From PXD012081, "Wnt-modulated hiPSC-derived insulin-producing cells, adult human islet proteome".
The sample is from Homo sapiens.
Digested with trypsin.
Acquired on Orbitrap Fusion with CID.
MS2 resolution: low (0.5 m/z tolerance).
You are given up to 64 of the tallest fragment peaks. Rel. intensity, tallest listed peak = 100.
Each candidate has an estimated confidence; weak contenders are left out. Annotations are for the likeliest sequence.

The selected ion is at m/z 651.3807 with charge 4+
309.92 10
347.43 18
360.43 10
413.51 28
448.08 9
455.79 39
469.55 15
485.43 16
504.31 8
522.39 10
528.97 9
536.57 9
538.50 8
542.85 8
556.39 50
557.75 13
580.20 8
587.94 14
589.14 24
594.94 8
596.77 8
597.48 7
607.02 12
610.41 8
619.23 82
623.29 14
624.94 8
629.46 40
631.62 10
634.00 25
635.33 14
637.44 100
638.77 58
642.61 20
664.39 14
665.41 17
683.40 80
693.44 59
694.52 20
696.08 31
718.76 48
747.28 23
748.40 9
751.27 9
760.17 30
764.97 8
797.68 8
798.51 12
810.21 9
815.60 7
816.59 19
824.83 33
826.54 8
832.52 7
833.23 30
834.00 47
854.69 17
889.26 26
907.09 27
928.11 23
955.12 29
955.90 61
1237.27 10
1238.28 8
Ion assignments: 522.39 = y4, 589.14 = y8^2, 638.77 = y9^2, 696.08 = y10^2, 760.17 = y11^2, 833.23 = y12^2, 907.09 = y13^2, 955.90 = y14^2, 637.44 = y14^3, 683.40 = y15^3, 485.43 = b3, 556.39 = b4, 693.44 = b5, 347.43 = b5^2, 469.55 = b7^2, 542.85 = b8^2, 607.02 = b9^2, 664.39 = b10^2, 504.31 = y4-H2O, 665.41 = a5, 538.50 = y7^2 or b4-H2O, 629.46 = b13^3 or y9-H2O^2, 694.52 = b5 iso1
Peptide: (tmt)-AALAHPFFQDVTK(tmt)PVPHLR [99%]
Modifications: a TMT 6/10/11-plex tag on the N-terminus and a TMT 6/10/11-plex tag on K13; Calculated monoisotopic mass: 2601.4949 Da; Matched intensity: 51%; Bond coverage: 10 of 18; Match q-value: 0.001; From protein: Cyclin-dependent kinase 2 (CDK2, P24941); Position in protein: 279-297; Species: Homo sapiens; Neutral mass: 2601.494 Da; Order not shown by the fragments: A1-L3, T12-V15, P16-R19